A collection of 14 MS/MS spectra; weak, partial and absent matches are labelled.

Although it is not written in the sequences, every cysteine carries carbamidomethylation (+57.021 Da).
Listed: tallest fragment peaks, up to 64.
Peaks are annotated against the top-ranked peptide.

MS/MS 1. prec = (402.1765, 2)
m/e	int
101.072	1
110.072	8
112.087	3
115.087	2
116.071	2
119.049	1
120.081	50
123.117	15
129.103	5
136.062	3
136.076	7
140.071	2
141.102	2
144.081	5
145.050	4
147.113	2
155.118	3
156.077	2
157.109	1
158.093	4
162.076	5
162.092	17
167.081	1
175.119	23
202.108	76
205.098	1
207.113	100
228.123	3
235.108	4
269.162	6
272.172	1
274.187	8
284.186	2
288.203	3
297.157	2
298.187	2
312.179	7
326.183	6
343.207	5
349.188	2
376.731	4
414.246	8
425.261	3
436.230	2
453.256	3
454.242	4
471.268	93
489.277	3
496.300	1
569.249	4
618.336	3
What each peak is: 207.113 (a2), 471.268 (y5-H3PO4), 120.081 (imm F), 175.119 (y1), 274.187 (y2), 414.246 (y4-H3PO4), 343.207 (y3-H3PO4), 158.093 (y1-NH3), 235.108 (b2), 569.249 (y5), 112.087 (imm R-NH3), 618.336 (y6-H3PO4), 205.098 (internal FG), 157.109 (y1-H2O)
Rank 1: SFGAS[Phospho]VR
Estimated confidence: secure, 99%
Alternatives: none
Monoisotopic mass: 802.3375 Da
Protein: 60S ribosomal protein L33 (NCU09109, Q7S156)
Residues: 95-101
Species: Neurospora crassa

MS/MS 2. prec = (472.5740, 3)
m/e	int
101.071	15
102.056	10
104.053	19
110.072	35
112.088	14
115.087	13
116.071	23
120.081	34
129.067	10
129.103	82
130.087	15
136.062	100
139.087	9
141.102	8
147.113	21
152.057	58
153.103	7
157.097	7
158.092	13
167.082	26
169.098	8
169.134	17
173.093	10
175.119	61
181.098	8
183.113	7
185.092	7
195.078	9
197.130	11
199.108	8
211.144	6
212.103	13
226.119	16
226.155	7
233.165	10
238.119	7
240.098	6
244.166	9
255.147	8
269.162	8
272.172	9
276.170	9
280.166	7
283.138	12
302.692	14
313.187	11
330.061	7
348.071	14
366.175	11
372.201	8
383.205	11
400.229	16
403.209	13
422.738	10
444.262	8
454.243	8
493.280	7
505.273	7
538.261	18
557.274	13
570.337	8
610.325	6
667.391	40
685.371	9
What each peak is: 175.119 (y1), 667.391 (y6), 538.261 (b6-H3PO4), 400.229 (y3), 101.071 (imm Q), 112.088 (imm R-NH3), 158.092 (y1-NH3), 383.205 (y3-NH3), 173.093 (b2), 570.337 (y5), 454.243 (y4-NH3)
Rank 1: TAT[Phospho]PNALPVAPQR
Estimated confidence: secure, 98%
Alternatives: none
Monoisotopic mass: 1414.6970 Da
Protein: Nucleoporin Pom152 (NCU10747, A7UWA2)
Residues: 28-40
Species: Neurospora crassa

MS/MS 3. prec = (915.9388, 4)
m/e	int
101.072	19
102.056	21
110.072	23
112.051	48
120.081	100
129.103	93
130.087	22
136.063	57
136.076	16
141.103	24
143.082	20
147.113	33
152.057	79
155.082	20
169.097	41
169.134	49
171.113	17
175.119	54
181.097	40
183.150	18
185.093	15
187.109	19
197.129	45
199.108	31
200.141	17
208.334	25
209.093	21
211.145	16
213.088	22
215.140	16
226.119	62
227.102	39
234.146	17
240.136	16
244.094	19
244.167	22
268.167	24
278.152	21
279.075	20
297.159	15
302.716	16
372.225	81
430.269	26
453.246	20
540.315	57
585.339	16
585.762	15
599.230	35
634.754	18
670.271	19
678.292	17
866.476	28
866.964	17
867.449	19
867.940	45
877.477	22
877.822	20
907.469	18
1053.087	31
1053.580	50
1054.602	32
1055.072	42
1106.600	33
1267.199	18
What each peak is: 129.103 (y1-H2O), 372.225 (y3), 540.315 (y5), 1055.072 (y22++), 599.230 (b11++), 147.113 (y1), 1106.600 (y11), 268.167 (internal APV), 110.072 (imm H), 130.087 (y1-NH3), 102.056 (imm E), 453.246 (internal PVANA), 101.072 (imm Q), 670.271 (b13++), 244.094 (internal ADG), 634.754 (b12++), 200.141 (b2), 678.292 (b6), 240.136 (internal AAP), 297.159 (internal PQA), 585.762 (b12-H3PO4++)
Rank 1: KAS[Phospho]PDVEM[Oxidation]ADGAAAAAPVANAAAAVTHPQAQAAPAPQK
Estimated confidence: probable, 90%
Alternatives: none
Monoisotopic mass: 3659.7403 Da
Protein: FRQ-interacting RNA helicase (frh, Q1K502)
Residues: 19-56
Species: Neurospora crassa

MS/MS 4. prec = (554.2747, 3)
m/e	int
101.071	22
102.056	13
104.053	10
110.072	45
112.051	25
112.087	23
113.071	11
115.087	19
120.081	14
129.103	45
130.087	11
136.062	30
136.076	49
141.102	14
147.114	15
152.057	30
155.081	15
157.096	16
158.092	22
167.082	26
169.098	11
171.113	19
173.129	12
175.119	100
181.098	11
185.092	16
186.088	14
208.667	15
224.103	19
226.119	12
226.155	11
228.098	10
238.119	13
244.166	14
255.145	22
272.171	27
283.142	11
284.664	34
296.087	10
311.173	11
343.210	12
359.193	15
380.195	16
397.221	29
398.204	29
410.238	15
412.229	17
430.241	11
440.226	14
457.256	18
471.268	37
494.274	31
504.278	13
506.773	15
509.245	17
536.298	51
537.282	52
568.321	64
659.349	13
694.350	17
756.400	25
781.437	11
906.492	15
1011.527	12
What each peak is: 175.119 (y1), 568.321 (y5), 471.268 (y4), 284.664 (y5++), 112.087 (imm R-NH3), 101.071 (imm Q), 158.092 (y1-NH3), 171.113 (b2), 359.193 (internal GTSI)
Rank 1: LGQGTSIAS[Phospho]PTPPAQR
Estimated confidence: probable, 85%
Alternatives: none
Monoisotopic mass: 1659.7981 Da
Protein: Uncharacterized protein (NCU08709, Q1K8W1)
Residues: 100-115
Species: Neurospora crassa

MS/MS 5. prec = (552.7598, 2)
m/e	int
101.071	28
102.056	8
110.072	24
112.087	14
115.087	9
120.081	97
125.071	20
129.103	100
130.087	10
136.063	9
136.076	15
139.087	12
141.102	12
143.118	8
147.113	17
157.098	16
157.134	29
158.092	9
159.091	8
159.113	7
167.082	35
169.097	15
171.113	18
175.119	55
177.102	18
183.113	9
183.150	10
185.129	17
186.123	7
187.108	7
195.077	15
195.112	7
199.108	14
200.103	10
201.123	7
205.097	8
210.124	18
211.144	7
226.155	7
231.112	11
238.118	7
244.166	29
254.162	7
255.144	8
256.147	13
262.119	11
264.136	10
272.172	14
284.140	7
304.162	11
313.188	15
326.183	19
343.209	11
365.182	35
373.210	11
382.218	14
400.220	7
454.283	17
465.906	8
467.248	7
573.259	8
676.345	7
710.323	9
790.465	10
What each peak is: 129.103 (y1-H2O), 120.081 (imm F), 244.166 (y2), 157.134 (a2), 101.071 (imm Q), 185.129 (b2), 147.113 (y1), 313.188 (b3), 130.087 (y1-NH3), 226.155 (y2-H2O), 676.345 (b6-H2O), 400.220 (y4-H3PO4)
Rank 1: IAQFFSS[Phospho]PK
Estimated confidence: favoured, 65%
Alternatives: IAQFFS[Phospho]SPK (outside chance, 35%)
Positional isomers that this scan does not fully resolve.
Protein: Serine palmitoyltransferase 2 (NCU00447, Q7RXZ7)
Residues: 37-45
Species: Neurospora crassa

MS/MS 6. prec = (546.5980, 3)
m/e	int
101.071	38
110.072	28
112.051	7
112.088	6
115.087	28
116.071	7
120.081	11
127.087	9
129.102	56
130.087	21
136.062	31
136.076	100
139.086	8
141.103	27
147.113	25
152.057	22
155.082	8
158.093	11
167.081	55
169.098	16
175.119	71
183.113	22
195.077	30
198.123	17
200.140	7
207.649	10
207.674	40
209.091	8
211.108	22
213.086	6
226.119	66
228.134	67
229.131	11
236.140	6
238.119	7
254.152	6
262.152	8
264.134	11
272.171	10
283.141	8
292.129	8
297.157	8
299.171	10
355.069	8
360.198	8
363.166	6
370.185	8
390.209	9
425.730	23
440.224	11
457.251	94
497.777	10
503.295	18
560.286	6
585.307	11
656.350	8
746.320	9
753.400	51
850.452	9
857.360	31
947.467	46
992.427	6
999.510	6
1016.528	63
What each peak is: 457.251 (y4), 175.119 (y1), 228.134 (b2), 1016.528 (y10-H3PO4), 753.400 (y7), 101.071 (imm Q), 425.730 (y8++), 211.108 (b2-NH3), 440.224 (y4-NH3), 229.131 (y4++), 158.093 (y1-NH3), 585.307 (y5), 299.171 (b3), 850.452 (y8), 360.198 (y3), 656.350 (y6), 297.157 (internal APQ), 283.141 (internal NAP), 200.140 (a2), 112.088 (imm R-NH3)
Rank 1: LNAPQPS[Phospho]PPAQPGQR
Estimated confidence: secure, 99%
Alternatives: none
Monoisotopic mass: 1636.7723 Da
Protein: non-specific serine/threonine protein kinase (ck-1b, V5IKR9)
Residues: 352-366
Species: Neurospora crassa

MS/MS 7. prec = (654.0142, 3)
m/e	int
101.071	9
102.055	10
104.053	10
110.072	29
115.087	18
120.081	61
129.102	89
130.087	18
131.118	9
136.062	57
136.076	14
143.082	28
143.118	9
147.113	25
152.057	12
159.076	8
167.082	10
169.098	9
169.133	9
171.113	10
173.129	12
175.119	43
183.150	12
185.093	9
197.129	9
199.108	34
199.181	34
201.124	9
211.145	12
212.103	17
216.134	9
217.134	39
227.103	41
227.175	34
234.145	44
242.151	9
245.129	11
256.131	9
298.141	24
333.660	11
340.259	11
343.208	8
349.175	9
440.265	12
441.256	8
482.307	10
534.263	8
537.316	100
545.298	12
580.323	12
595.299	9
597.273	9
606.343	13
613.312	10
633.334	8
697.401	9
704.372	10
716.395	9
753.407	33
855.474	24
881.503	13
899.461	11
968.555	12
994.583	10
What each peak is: 537.316 (y5), 120.081 (imm F), 175.119 (y1), 753.407 (y7-H3PO4), 143.082 (b2), 298.141 (internal PEA), 115.087 (a2), 606.343 (y6-H3PO4), 881.503 (y8-H3PO4), 440.265 (y4), 704.372 (y12++), 994.583 (y9-H3PO4), 102.055 (imm E), 343.208 (y3), 441.256 (y8-H3PO4++)
Rank 1: AALPEATTLLKFS[Phospho]PPPAR
Estimated confidence: secure, 99%
Alternatives: none
Monoisotopic mass: 1959.0231 Da
Protein: DUF7603 domain-containing protein (NCU02049, Q7SF29)
Residues: 52-69
Species: Neurospora crassa

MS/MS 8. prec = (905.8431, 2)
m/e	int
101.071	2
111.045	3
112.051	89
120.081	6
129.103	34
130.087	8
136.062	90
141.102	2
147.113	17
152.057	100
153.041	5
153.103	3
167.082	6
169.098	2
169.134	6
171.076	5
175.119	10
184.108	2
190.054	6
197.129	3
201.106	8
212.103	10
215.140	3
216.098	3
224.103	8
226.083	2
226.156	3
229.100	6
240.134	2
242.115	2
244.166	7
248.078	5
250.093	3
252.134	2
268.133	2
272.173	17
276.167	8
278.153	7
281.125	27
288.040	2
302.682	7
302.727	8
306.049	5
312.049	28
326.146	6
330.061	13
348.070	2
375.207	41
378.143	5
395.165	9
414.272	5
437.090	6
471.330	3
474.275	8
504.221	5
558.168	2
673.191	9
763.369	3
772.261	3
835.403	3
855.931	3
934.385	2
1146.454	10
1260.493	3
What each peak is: 375.207 (y3), 129.103 (y1-H2O), 147.113 (y1), 1146.454 (y10), 130.087 (y1-NH3), 474.275 (y4), 278.153 (y2), 1260.493 (y11), 934.385 (y8), 242.115 (b3-H3PO4)
Rank 1: ATS[Phospho]PNNPDDDDDVPMK
Estimated confidence: favoured, 70%
Alternatives: AT[Phospho]SPNNPDDDDDVPMK (outside chance, 20%)
Positional isomers that this scan does not fully resolve.
Protein: Chromatin-remodeling ATPase INO80 (crf2-1, Q872I5)
Residues: 488-503
Species: Neurospora crassa

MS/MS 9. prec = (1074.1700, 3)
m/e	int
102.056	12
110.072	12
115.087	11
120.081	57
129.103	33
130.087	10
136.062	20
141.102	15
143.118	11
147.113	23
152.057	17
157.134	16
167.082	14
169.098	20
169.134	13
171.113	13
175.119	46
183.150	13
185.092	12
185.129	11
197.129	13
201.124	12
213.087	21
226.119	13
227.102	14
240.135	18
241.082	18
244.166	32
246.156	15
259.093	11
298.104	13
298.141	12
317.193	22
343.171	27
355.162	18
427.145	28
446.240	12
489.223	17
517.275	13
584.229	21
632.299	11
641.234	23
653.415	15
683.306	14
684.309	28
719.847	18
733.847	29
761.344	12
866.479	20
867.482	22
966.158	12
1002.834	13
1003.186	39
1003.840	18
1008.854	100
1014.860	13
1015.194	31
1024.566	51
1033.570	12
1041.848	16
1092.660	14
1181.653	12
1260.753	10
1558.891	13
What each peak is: 129.103 (y1-H2O), 244.166 (y2), 147.113 (y1), 489.223 (b4), 653.415 (y6), 1092.660 (y11), 1558.891 (y16), 102.056 (imm E), 1260.753 (y13), 130.087 (y1-NH3)
Rank 1: NSMRPATES[Phospho]REGS[Phospho]VPNSPAPSAALPVGRPK
Estimated confidence: outside chance, 15%
Alternatives: NSMRPAT[Phospho]ESREGS[Phospho]VPNSPAPSAALPVGRPK (outside chance, 10%); NSMRPAT[Phospho]ES[Phospho]REGSVPNSPAPSAALPVGRPK (outside chance, 10%); NSMRPATESREGS[Phospho]VPNS[Phospho]PAPSAALPVGRPK (outside chance, 5%)
Positional isomers that this scan does not fully resolve.

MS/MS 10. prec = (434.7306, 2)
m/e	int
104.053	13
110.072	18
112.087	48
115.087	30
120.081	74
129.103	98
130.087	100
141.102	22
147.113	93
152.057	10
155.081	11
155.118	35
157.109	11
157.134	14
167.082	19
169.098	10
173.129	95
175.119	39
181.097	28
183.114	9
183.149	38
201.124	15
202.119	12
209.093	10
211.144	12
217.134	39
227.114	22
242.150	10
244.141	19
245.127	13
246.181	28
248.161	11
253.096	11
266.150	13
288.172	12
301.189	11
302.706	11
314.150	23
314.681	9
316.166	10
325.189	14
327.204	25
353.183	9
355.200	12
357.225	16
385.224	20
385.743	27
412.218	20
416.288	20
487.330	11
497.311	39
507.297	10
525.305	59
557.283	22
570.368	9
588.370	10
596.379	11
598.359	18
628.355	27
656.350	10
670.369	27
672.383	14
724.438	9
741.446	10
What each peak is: 130.087 (y1-NH3), 129.103 (y1-H2O), 147.113 (y1), 525.305 (b6-H3PO4), 246.181 (y2), 385.743 (prec-H3PO4++), 412.218 (b5-H3PO4), 416.288 (y4), 355.200 (b4-H3PO4), 253.096 (a2), 487.330 (y5), 242.150 (internal AGL), 588.370 (y6), 183.114 (b2-H3PO4), 570.368 (y6-H2O)
Rank 1: S[Phospho]LTAGLVK
Estimated confidence: probable, 85%
Alternatives: SLT[Phospho]AGLVK (outside chance, 10%)
Positional isomers that this scan does not fully resolve.
Monoisotopic mass: 867.4467 Da
Protein: Inositol polyphosphate-related phosphatase domain-containing protein (NCU01047, Q1K8B9)
Residues: 979-986
Species: Neurospora crassa

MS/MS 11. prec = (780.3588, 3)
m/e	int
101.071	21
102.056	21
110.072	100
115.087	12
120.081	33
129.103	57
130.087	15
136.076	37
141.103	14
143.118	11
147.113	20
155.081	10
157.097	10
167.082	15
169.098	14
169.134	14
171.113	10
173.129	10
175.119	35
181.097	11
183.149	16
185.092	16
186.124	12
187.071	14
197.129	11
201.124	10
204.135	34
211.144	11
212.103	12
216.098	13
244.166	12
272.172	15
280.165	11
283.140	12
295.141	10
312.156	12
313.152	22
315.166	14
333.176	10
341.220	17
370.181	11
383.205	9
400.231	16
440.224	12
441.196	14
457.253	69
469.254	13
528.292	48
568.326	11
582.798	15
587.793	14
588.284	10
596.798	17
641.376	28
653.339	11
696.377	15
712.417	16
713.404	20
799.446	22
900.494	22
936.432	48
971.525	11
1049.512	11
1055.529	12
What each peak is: 110.072 (imm H), 129.103 (y1-H2O), 936.432 (y8), 136.076 (imm Y), 204.135 (y2), 101.071 (imm Q), 102.056 (imm E), 147.113 (y1), 596.798 (b12-H3PO4++), 696.377 (b7-H3PO4), 130.087 (y1-NH3), 315.166 (y3-H2O), 441.196 (internal PVDE), 469.254 (b5-H3PO4), 1055.529 (b11-H3PO4), 312.156 (internal PVD), 186.124 (y2-H2O), 653.339 (b13-H3PO4++), 370.181 (b4-H3PO4), 568.326 (b6-H3PO4), 1049.512 (y9), 333.176 (y3)
Rank 1: RSGS[Phospho]VVQGNTSHLPVDEYEGK
Estimated confidence: favoured, 65%
Alternatives: RS[Phospho]GSVVQGNTSHLPVDEYEGK (outside chance, 30%)
Positional isomers that this scan does not fully resolve.
Protein: Syntaxin (NCU07939, Q7S9X9)
Residues: 226-246
Species: Neurospora crassa

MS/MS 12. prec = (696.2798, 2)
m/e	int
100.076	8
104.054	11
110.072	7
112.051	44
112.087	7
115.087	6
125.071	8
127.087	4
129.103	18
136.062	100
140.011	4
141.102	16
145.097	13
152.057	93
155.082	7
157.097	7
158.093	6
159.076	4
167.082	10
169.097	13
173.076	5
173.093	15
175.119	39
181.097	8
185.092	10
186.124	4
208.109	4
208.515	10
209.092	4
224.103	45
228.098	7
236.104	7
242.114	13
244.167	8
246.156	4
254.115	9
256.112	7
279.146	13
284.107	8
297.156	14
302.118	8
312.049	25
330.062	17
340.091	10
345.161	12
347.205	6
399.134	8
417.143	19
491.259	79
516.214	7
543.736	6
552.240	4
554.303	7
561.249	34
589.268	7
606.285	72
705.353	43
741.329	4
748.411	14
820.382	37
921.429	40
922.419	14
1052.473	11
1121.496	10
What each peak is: 491.259 (y5), 606.285 (y6), 705.353 (y7), 921.429 (y9), 175.119 (y1), 820.382 (y8), 561.249 (y11-H3PO4++), 173.093 (b2), 145.097 (a2), 242.114 (b3-H3PO4), 1052.473 (y10), 104.054 (imm M), 340.091 (b3), 1121.496 (y11-H3PO4), 112.087 (imm R-NH3), 155.082 (b2-H2O), 347.205 (y3), 158.093 (y1-NH3), 246.156 (y2)
Rank 1: ATS[Phospho]MTDVDGSTAR
Estimated confidence: secure, 99%
Alternatives: none
Monoisotopic mass: 1390.5436 Da
Protein: ABC transporter CDR4 (NCU05591, Q7S6X2)
Residues: 64-76
Species: Neurospora crassa

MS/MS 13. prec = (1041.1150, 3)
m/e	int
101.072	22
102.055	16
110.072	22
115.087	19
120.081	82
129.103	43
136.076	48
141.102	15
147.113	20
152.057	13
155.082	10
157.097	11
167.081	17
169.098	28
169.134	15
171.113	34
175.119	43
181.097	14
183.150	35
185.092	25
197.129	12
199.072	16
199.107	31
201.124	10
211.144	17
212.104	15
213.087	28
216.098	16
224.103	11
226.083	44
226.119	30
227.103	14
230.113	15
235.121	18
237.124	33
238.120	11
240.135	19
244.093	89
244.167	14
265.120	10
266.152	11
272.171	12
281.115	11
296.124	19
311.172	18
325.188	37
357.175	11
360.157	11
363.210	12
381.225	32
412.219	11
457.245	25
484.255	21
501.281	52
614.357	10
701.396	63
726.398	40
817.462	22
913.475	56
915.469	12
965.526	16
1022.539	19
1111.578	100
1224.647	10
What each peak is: 120.081 (imm F), 136.076 (imm Y), 129.103 (y1-H2O), 726.398 (y6), 237.124 (a2), 381.225 (y3), 110.072 (imm H), 147.113 (y1), 1022.539 (y10), 965.526 (y9), 102.055 (imm E), 265.120 (b2)
Rank 1: TYAS[Phospho]ENDM[Oxidation]PSEGSYPINFGPAAPFTPHK
Estimated confidence: outside chance, 20%
Alternatives: TYASENDM[Oxidation]PSEGS[Phospho]YPINFGPAAPFTPHK (outside chance, 15%); TYASENDM[Oxidation]PS[Phospho]EGSYPINFGPAAPFTPHK (outside chance, 10%); TYASENDM[Oxidation]PSEGSY[Phospho]PINFGPAAPFTPHK (outside chance, 10%)
Positional isomers that this scan does not fully resolve.

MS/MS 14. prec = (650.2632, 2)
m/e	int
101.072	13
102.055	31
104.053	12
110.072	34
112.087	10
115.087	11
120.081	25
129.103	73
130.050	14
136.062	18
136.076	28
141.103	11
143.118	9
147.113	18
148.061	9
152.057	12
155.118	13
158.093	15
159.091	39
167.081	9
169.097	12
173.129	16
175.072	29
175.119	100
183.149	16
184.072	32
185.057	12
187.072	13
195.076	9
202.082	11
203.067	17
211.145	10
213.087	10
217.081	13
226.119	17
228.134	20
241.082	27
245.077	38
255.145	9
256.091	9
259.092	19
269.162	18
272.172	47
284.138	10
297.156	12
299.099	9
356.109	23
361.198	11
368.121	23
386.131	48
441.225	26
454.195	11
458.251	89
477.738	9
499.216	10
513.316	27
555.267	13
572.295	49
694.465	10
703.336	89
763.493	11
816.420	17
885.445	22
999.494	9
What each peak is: 175.119 (y1), 458.251 (y3), 703.336 (y5), 572.295 (y4), 386.131 (b4-H3PO4), 159.091 (imm W), 184.072 (internal SN-H2O), 175.072 (a2), 441.225 (y3-NH3), 885.445 (y7-H3PO4), 203.067 (b2), 816.420 (y6), 158.093 (y1-NH3), 555.267 (y4-NH3), 185.057 (b2-H2O), 104.053 (imm M), 202.082 (internal SN), 361.198 (y2), 499.216 (b5-H3PO4), 284.138 (internal PW), 112.087 (imm R-NH3), 299.099 (b3-H2O), 999.494 (y8-H3PO4)
Rank 1: DSNS[Phospho]IMNPWR
Estimated confidence: secure, 99%
Alternatives: none
Monoisotopic mass: 1298.5115 Da
Protein: Vacuolar calcium ion transporter/H(+) exchanger (NCU07711, Q7S9J5)
Residues: 18-27
Species: Neurospora crassa

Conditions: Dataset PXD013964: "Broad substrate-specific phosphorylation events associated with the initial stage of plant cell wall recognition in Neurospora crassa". Sampled organism(s): Neurospora crassa. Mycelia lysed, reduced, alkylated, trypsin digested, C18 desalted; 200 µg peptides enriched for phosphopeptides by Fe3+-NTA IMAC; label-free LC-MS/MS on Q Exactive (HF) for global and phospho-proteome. Proteins were digested with trypsin.